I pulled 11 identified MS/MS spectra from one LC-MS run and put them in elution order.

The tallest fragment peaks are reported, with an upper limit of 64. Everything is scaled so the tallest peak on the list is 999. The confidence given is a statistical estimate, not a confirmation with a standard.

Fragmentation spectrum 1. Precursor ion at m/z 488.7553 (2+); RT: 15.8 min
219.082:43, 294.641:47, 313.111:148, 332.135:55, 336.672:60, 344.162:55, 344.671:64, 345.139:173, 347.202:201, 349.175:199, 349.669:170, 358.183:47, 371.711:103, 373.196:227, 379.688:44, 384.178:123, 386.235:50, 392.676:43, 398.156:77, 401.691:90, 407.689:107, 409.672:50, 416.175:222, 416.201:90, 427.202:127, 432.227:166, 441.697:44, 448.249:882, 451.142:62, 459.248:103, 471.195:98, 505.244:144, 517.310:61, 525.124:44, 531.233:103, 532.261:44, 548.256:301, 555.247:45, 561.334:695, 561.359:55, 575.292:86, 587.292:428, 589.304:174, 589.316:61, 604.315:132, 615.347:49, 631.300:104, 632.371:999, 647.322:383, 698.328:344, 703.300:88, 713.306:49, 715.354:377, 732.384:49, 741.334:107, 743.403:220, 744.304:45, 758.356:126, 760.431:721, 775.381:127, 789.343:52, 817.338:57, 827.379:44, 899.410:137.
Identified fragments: 345.14 b3, 347.20 y3, 371.71 y7-18^2, 416.18 b4, 448.25 y4, 561.33 y5, 615.35 y6-17, 632.37 y6, 743.40 y7-17, 760.43 y7
Best match: SEQAITATR
ID confidence: 0.99
Modified residues: none
Calculated mass: 975.4985 Da
Intensity explained: 41%
Neutral mass: 975.496 Da

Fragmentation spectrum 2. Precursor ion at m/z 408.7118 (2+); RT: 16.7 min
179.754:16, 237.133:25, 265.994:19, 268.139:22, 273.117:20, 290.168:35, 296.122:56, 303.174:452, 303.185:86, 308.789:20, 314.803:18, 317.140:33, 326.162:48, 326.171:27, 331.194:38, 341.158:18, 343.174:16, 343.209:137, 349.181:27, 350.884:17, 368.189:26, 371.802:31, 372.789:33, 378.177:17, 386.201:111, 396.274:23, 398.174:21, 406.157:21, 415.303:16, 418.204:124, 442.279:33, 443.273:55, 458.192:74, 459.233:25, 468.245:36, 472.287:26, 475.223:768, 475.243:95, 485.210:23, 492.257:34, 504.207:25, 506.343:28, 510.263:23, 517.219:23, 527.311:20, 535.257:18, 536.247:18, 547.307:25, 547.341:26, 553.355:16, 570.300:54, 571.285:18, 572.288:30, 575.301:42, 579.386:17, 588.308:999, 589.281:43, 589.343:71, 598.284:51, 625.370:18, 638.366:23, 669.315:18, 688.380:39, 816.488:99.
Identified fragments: 303.17 y3, 418.20 y4, 458.19 y5-17, 475.22 y5, 570.30 y6-18, 571.29 y6-17, 588.31 y6
Best match: EVLGDGAR
ID confidence: 0.95
Modified residues: none
Calculated mass: 815.4137 Da
Intensity explained: 56%
Neutral mass: 815.409 Da

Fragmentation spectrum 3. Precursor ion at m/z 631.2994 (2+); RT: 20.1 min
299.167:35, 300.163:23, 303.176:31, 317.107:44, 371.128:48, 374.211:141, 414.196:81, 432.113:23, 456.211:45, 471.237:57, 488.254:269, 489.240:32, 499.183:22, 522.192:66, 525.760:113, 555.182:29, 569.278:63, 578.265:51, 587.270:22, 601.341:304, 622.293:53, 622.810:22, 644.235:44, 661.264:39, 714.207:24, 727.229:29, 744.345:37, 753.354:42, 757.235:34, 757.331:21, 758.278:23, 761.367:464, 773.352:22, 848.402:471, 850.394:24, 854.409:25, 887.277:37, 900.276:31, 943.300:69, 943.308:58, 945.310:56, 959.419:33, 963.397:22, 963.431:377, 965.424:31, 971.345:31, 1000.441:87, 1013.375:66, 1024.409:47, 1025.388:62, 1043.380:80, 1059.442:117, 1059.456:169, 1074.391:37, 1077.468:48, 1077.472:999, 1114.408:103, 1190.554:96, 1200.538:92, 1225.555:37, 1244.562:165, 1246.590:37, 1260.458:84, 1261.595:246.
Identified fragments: 299.17 b3, 303.18 y3, 317.11 int(NDS), 374.21 y4, 414.20 b4, 471.24 y5-17, 488.25 y5, 587.27 y11-17^2, 601.34 y6, 622.29 parent-18^2, 644.24 b6-17, 661.26 b6, 744.35 y7-17, 761.37 y7, 848.40 y8, 959.42 b9, 963.43 y9, 1059.46 y10-18, 1077.47 y10, 1190.55 y11, 1261.60 parent
Best match: AINDSC(+57.02)LNAGAR
ID confidence: 0.99
Modified residues: carbamidomethylation on C6
Calculated mass: 1260.5881 Da
Intensity explained: 65%
Neutral mass: 1260.584 Da

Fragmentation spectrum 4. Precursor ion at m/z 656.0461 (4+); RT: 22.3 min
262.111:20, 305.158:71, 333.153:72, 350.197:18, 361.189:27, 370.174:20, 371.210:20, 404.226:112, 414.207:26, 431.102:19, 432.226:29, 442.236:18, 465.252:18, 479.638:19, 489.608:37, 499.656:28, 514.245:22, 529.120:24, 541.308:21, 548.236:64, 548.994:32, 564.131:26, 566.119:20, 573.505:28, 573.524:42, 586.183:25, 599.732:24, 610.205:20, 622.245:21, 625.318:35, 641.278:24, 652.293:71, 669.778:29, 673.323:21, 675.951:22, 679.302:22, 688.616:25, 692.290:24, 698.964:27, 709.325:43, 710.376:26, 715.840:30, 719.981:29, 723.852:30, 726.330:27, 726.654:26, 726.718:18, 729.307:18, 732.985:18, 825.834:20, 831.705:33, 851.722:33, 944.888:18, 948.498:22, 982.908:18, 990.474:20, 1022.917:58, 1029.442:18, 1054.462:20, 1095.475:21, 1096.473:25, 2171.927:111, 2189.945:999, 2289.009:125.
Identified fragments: 305.16 a4, 333.15 b4, 361.19 int(GGFV), 370.17 int(PGGAS), 371.21 y3, 404.23 a5, 414.21 b5-18, 432.23 b5, 442.24 y4, 541.31 y5, 625.32 b8-18, 679.30 y19^3, 831.71 y24^3, 1095.48 y21^2, 2171.93 y21-18, 2189.95 y21, 2289.01 y22
Best match: AGGFVPGGASLHNC(+57.02)M(+15.99)SDHGPDVASHK
ID confidence: 0.90
Modified residues: carbamidomethylation on C14 and oxidation on M15
Calculated mass: 2620.1547 Da
Intensity explained: 58%
Neutral mass: 2620.155 Da

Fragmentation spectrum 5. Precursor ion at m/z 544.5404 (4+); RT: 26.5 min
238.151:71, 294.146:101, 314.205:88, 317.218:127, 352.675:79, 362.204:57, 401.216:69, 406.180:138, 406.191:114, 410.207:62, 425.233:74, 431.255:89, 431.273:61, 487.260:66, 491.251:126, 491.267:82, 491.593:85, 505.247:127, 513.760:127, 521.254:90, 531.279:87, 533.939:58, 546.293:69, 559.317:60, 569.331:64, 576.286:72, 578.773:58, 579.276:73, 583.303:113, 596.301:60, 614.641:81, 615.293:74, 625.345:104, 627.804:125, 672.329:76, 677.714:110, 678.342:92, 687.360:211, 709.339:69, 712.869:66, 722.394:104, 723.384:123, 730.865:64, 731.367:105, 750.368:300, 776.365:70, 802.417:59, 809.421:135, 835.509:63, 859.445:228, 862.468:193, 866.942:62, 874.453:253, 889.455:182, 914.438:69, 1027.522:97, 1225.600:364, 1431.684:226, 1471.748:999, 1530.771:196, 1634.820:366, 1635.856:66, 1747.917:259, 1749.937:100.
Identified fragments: 314.21 int(TVL), 317.22 y3, 406.18 int(PGHN), 431.26 y4, 491.25 y13^3, 505.25 int(PGHNV), 576.29 int(PGHNVA), 583.30 y15^3, 625.35 y6, 687.36 b6-17, 722.39 y7, 750.37 int(PFRPDH), 859.45 y8, 874.45 y15^2, 1471.75 y13, 1634.82 y14, 1747.92 y15
Best match: VQTVLYPFRPDHPGHNVAK
ID confidence: 0.90
Modified residues: none
Calculated mass: 2174.1385 Da
Intensity explained: 45%
Neutral mass: 2174.132 Da

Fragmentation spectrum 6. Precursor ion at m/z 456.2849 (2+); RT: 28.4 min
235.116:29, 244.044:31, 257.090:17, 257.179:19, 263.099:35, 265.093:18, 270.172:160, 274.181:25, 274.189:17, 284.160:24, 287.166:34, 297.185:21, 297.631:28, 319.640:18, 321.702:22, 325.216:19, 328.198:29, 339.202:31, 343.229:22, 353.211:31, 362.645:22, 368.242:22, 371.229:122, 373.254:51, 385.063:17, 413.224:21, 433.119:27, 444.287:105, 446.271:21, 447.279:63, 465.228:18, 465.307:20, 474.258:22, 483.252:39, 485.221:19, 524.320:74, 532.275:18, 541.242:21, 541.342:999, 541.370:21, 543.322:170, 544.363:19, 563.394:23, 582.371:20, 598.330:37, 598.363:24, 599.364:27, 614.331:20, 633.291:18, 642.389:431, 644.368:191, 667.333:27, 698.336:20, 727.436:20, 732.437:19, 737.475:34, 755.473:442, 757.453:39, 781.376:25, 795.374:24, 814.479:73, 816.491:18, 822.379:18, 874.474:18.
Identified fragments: 274.19 y2, 321.70 y6^2, 343.23 a4, 353.21 b4-18, 371.23 b4, 373.25 y3, 444.29 y4, 447.28 parent-18^2, 524.32 y5-17, 541.34 y5, 642.39 y6, 737.48 y7-18, 755.47 y7
Best match: GVLTPAVVR
ID confidence: 0.99
Modified residues: none
Calculated mass: 910.5600 Da
Intensity explained: 59%
Neutral mass: 910.555 Da

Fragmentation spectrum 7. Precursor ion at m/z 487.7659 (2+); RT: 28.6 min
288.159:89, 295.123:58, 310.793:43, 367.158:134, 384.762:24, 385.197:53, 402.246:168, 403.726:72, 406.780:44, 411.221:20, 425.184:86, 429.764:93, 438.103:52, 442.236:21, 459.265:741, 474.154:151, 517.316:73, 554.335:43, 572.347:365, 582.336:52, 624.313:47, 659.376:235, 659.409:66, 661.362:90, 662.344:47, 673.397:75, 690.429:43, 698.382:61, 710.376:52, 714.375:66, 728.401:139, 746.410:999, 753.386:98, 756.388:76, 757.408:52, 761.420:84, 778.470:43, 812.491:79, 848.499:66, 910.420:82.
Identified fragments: 402.25 y4, 442.24 y5-17, 459.27 y5, 572.35 y6, 659.38 y7, 728.40 y8-18, 746.41 y8
Best match: DLSSIGGGLR
ID confidence: 0.99
Modified residues: none
Calculated mass: 973.5193 Da
Intensity explained: 55%
Neutral mass: 973.517 Da

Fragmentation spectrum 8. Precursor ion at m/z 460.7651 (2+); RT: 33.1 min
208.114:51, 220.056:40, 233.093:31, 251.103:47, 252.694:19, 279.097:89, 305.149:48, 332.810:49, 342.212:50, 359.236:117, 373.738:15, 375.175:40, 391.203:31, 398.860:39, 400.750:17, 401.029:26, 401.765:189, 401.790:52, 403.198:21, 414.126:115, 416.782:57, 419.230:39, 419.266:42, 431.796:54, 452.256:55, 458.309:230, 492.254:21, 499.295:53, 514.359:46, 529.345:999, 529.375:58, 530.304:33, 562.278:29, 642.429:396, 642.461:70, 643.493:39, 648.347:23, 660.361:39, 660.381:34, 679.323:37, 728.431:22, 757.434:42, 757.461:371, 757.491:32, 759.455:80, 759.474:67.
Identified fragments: 251.10 a2, 279.10 b2, 342.21 y3-17, 359.24 y3, 452.26 parent-17^2, 458.31 y4, 529.35 y5, 562.28 b5, 642.43 y6, 757.46 y7
Best match: YDIAVLAR
ID confidence: 0.99
Modified residues: none
Calculated mass: 919.5127 Da
Intensity explained: 59%
Neutral mass: 919.516 Da

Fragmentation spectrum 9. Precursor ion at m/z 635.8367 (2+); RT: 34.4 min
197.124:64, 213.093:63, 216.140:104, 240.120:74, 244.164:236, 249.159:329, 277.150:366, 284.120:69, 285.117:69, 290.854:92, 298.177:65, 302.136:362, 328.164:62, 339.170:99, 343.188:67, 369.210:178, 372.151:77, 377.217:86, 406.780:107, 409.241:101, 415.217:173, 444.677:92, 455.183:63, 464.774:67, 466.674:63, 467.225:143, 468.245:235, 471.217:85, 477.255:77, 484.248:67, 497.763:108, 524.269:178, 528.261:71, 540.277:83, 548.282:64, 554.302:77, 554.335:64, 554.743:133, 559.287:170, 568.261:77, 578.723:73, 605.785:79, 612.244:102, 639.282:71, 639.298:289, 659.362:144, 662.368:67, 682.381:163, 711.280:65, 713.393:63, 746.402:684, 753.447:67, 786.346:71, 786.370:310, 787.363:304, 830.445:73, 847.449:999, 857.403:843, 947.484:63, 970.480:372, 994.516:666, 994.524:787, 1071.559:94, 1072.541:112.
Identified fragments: 244.16 y2, 249.16 a2, 277.15 b2, 369.21 int(TGLP), 415.22 y9-18^2, 497.76 y10^2, 554.30 y11^2, 659.36 y7, 746.40 y8, 847.45 y9, 857.40 b8, 994.52 y10
Best match: YLFTSGSTGLPK
ID confidence: 0.99
Modified residues: none
Calculated mass: 1269.6605 Da
Intensity explained: 44%
Neutral mass: 1269.659 Da
Probably co-isolated: AETIAFDDYVK, 2+, precursor 636.31. Ions: 302.14 b3, 409.24 y3, 524.27 y4, 639.30 y5, 786.37 y6, 970.48 y8

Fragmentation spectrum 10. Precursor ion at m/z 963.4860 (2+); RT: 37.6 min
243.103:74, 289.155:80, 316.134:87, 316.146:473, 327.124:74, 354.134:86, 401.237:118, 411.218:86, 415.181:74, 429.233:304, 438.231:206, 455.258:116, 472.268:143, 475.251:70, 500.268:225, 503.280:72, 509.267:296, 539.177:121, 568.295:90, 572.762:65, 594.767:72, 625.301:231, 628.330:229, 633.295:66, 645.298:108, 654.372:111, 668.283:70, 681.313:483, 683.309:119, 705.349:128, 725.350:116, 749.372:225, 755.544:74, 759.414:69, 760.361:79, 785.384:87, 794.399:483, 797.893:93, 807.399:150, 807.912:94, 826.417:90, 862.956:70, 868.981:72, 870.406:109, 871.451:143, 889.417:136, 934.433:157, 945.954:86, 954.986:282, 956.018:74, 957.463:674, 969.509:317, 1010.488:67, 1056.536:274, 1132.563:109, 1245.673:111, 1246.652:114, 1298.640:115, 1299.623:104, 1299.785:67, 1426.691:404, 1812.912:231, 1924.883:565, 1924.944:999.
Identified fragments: 316.15 b3, 401.24 a4, 411.22 b4-18, 429.23 b4, 438.23 y4, 500.27 b5, 509.27 y5, 628.33 b6, 681.31 y7, 705.35 y13-17^2, 725.35 b7-17, 749.37 y14^2, 794.40 y8, 954.99 parent-17^2, 957.46 y9, 969.51 b9, 1056.54 y10, 1132.56 b10, 1298.64 y12, 1426.69 y13
Best match: SDLLAQNQVYLGDAGAYK
ID confidence: 0.99
Modified residues: none
Calculated mass: 1924.9531 Da
Intensity explained: 49%
Neutral mass: 1924.957 Da

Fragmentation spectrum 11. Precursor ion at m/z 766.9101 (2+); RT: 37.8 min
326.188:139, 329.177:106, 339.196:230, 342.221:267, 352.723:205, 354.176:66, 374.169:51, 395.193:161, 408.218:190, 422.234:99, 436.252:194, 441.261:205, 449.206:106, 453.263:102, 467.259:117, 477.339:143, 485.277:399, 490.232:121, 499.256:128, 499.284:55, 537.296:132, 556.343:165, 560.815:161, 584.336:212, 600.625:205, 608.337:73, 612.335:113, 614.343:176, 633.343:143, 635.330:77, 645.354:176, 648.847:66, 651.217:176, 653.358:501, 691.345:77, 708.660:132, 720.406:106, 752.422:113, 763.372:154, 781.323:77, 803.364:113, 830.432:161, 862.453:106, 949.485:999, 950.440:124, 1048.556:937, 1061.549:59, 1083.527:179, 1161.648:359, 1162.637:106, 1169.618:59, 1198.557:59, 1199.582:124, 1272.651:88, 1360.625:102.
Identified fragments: 329.18 y3-18, 354.18 b4-18, 467.26 b5-18, 485.28 b5, 556.34 a6, 584.34 b6, 645.35 y12^2, 653.36 b7-18, 752.42 b8-18, 763.37 y7, 862.45 y8, 949.49 y9, 1048.56 y10, 1161.65 y11, 1169.62 b12-17, 1272.65 y12-17
Best match: GVSQLVSVDLSTAEK
ID confidence: 0.90
Modified residues: none
Calculated mass: 1531.8094 Da
Intensity explained: 47%
Neutral mass: 1531.806 Da

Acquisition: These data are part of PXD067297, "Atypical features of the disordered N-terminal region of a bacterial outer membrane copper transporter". The material is from Caulobacter vibrioides NA1000. Recorded for this sample: strain: NA1000; medium: PYE. Digestion: trypsin. Run on timsTOF Pro.